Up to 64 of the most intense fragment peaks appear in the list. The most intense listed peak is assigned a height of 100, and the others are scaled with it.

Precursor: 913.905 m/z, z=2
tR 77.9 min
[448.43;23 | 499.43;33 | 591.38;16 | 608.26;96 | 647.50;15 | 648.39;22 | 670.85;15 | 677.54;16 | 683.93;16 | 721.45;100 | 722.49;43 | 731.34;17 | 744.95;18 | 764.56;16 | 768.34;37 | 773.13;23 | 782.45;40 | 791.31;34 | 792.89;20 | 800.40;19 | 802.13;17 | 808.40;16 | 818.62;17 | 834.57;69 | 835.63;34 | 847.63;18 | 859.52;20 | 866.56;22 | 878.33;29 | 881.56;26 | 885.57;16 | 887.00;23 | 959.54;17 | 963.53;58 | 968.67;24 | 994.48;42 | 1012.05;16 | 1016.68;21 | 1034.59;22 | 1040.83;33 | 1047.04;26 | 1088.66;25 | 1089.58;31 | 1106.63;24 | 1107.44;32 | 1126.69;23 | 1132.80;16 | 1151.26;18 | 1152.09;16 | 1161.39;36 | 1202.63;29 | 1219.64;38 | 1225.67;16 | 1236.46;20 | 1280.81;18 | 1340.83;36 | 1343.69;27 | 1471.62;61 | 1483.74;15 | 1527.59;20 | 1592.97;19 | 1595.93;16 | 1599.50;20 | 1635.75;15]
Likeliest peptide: NLQMDDFELLC[Carbamidomethyl]TDGR
Chance of being right: 99%
Could also be: n/a
Modifications: carbamidomethylation on C11 | Formula: C75H119N21O28S2 | Calculated mass: 1825.7975 Da | Matched intensity: 43% | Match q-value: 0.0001
Identified fragments: y4 448.43 | y5-NH3 591.38 | y5 608.26 | y11²⁺ 670.85 | y6 721.45 | y6+i 722.49 | y13²⁺ 800.40 | y7 834.57 | y7+i 835.63 | y8 963.53 | b9-H2O 1088.66 | b9 1106.63 | b10-NH3 1202.63 | b10 1219.64 | y10 1225.67 | y11 1340.83 | y12 1471.62 | b13 1595.93 | y13 1599.50 | b14-NH3 1635.75

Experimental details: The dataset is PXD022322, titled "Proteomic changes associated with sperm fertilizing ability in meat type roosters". organism=Gallus gallus. Recorded for this sample: material: spermatozoa. Proteins were subjected to digestion with trypsin. Tandem mass spectra were obtained on LTQ Orbitrap Velos. Low-resolution MS/MS; allow 0.5 m/z on fragment masses.